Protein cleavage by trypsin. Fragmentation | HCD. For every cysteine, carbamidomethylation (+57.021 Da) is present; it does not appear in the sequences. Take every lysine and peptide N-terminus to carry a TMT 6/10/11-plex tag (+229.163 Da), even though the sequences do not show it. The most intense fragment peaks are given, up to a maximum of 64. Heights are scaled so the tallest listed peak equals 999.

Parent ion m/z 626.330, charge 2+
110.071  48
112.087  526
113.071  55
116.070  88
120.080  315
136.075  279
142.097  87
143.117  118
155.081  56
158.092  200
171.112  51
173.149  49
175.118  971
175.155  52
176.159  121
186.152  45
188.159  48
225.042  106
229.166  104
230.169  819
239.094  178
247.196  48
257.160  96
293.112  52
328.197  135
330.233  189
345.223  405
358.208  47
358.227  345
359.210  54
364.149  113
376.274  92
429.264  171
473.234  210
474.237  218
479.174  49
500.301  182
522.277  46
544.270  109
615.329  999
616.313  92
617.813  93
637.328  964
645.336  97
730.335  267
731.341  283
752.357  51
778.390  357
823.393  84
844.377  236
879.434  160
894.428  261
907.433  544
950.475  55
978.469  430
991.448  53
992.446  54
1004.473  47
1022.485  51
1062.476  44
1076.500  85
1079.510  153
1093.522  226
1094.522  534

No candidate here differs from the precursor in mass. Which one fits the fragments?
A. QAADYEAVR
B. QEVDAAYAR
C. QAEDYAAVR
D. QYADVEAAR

QAADYEAVR, candidate A.

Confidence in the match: very high
Explained peaks:
m/z 112.087: imm(R-NH3)
m/z 136.075: imm(Y)
m/z 143.117: int(AV-CO)
m/z 158.092: y1-NH3
m/z 171.112: int(AV)
m/z 175.118: y1
m/z 230.169: tag ion
m/z 257.160: y2-NH3
m/z 293.112: int(YE)
m/z 328.197: y3-NH3
m/z 330.233: a1
m/z 345.223: y3
m/z 358.227: b1
m/z 364.149: int(YEA)
m/z 429.264: b2
m/z 479.174: int(ADYE)
m/z 500.301: b3
m/z 615.329: b4
m/z 617.813: precursor-NH3(2+)
m/z 637.328: y5
m/z 752.357: y6
m/z 778.390: b5
m/z 823.393: y7
m/z 879.434: a6
m/z 894.428: y8
m/z 907.433: b6
m/z 950.475: a7
m/z 978.469: b7